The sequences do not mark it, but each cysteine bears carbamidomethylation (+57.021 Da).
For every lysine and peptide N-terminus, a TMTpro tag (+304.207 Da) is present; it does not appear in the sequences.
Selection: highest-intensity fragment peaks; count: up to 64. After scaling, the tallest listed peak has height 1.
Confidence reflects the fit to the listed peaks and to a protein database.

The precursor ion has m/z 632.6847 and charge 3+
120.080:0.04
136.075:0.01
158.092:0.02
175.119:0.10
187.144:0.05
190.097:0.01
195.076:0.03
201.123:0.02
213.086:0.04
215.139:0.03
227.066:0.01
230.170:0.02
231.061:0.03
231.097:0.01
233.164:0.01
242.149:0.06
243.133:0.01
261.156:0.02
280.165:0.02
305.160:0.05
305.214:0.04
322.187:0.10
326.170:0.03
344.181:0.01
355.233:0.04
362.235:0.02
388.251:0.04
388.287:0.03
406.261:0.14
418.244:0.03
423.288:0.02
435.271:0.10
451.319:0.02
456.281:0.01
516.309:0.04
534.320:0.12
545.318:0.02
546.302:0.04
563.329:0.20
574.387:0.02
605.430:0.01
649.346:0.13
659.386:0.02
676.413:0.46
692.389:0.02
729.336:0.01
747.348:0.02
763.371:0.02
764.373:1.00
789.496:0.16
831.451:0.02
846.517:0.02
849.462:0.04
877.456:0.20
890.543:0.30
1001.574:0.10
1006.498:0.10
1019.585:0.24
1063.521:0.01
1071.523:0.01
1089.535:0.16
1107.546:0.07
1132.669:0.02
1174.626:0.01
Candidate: TQDDIETILQLFR - 0.99
Elemental formula: C78[13C]7H139N19[15N]2O27
Theoretical neutral mass: 1895.0325 Da
Mass error: -0.1 ppm
Species: Mus musculus
What each peak is: 175.119 [y(1)]; 322.187 [y(2)]; 435.271 [y(3)]; 563.329 [y(4)]; 676.413 [y(5)]; 789.496 [y(6)]; 890.543 [y(7)]; 1019.585 [y(8)]; 1132.669 [y(9)]; 406.261 [b(1)]; 534.320 [b(2)]; 649.346 [b(3)]; 764.373 [b(4)]; 877.456 [b(5)]; 1006.498 [b(6)]; 1107.546 [b(7)]; 158.092 [y(1)-NH3]; 305.160 [y(2)-NH3]; 418.244 [y(3)-NH3]; 545.318 [y(4)-H2O]; 546.302 [y(4)-NH3]; 659.386 [y(5)-NH3]; 1001.574 [y(8)-H2O]; 516.309 [b(2)-H2O]; 747.348 [b(4)-NH3]; 1089.535 [b(7)-H2O]; 849.462 [a(5)]; 187.144 [int TI-CO]; 213.086 [int ET-H2O]; 215.139 [int TI]; 231.061 [int DD]; 231.097 [int ET]; 242.149 [int LQ]; 243.133 [int IE]; 326.170 [int IET-H2O]; 344.181 [int IET]; 355.233 [int ILQ]; 456.281 [int TILQ]; 120.080 [immonium F]; 305.214 [tag ion]

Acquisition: Organism of origin: Mus musculus. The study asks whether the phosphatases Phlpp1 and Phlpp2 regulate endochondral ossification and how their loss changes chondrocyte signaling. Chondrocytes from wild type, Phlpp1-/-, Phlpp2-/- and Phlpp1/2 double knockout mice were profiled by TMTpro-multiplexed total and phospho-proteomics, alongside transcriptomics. Sample conditions: material: chondrocytes; extract: total protein (unenriched); fraction: 11. Enzymatic digestion was performed using trypsin. Recorded on Orbitrap Fusion Lumos.